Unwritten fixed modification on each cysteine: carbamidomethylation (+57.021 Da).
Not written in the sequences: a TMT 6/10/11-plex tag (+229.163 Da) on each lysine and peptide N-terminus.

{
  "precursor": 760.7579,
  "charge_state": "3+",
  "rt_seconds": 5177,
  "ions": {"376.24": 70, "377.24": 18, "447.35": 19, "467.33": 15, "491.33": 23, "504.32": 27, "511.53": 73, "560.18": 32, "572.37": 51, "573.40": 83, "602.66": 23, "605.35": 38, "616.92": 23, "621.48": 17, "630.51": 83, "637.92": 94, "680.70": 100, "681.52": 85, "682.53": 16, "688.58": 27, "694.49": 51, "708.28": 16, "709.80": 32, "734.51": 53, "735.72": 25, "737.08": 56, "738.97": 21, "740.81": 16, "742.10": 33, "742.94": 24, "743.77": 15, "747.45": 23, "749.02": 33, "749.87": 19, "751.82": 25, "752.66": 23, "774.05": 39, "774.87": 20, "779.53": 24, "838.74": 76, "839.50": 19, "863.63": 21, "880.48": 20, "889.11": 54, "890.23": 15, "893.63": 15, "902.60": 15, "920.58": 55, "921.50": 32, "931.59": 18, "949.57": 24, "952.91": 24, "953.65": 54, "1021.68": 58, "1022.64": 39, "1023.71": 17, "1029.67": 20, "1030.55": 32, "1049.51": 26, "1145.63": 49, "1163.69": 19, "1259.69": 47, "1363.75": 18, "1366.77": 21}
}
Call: THVIVNQPLEGEETQK - 99%
Elemental formula: C94[13C]8H168N24[15N]2O32 | Share of listed intensity explained: 46% | Cleavages seen: 11 of 15 | From protein: Very large A-kinase anchor protein (CRYBG3, Q68DQ2) | Precursor neutral mass: 2279.252 Da
Matched peaks: 376.24 is y1, 504.32 is y2, 605.35 is y3, 734.51 is y4, 863.63 is y5, 920.58 is y6, 1049.51 is y7, 1259.69 is y9, 630.51 is y9^2, 694.49 is y10^2, 751.82 is y11^2, 779.53 is b5, 893.63 is b6, 447.35 is b6^2, 1021.68 is b7, 511.53 is b7^2, 560.18 is b8^2, 709.80 is b11^2, 774.05 is b12^2, 838.74 is b13^2, 889.11 is b14^2, 902.60 is y6-18, 621.48 is y9-18^2, 377.24 is y1 isotope, 921.50 is y6 isotope, 1022.64 is b7 isotope

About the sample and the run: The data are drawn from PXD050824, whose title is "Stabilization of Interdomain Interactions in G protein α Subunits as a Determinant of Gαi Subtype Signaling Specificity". Sample species: Homo sapiens. Digestion: trypsin. Run on Orbitrap Fusion, fragmented with CID. Fragments were measured at unit resolution, so match them within 0.5 m/z.